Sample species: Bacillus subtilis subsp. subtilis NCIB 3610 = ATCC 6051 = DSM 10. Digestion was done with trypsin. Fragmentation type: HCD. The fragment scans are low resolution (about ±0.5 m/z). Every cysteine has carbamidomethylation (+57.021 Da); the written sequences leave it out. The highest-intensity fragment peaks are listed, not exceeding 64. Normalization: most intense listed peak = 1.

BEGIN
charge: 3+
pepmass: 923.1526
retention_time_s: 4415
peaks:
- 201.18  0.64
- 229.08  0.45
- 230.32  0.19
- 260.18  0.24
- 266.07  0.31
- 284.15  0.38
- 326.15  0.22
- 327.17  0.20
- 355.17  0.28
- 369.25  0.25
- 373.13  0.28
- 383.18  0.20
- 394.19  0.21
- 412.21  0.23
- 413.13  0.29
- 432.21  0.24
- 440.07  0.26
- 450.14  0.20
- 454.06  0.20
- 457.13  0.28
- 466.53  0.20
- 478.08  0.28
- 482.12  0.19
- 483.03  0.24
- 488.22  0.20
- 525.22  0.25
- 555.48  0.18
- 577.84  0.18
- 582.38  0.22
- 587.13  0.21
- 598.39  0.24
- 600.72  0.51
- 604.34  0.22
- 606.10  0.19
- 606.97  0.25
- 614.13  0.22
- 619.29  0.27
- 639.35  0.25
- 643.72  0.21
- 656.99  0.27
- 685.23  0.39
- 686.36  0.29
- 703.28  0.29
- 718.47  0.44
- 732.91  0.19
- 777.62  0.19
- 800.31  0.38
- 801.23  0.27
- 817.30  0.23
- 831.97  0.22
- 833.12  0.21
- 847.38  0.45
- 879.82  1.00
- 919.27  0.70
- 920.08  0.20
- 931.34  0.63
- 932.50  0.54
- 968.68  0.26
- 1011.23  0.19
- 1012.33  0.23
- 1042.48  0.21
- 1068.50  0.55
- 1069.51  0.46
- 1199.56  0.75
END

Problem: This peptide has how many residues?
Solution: Length: 27 residues.

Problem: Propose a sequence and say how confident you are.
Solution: MPPSSNAFVPSVAGLIMGGHVVMDLLK - 99%

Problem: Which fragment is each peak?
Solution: 201.18 = a2, 229.08 = b2, 260.18 = y2, 326.15 = b3, 355.17 = y3-H2O, 373.13 = y3, 413.13 = b4, 482.12 = b5-H2O, 488.22 = y4, 600.72 = y11^2, 614.13 = b6, 619.29 = y5, 643.72 = b13^2, 656.99 = y12^2, 685.23 = b7, 718.47 = y6, 777.62 = y15^2, 817.30 = y7, 847.38 = y25^3, 879.82 = y26^3, 919.27 = y18^2, 931.34 = b9, 968.68 = y19^2, 1042.48 = y20^2, 1068.50 = y10, 1069.51 = y10 13C, 1199.56 = y11

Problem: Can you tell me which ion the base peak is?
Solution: m/z 879.82, ion y26^3, the last 26 residues (PPSSNAFVPSVAGLIMGGHVVMDLLK), charge 3+.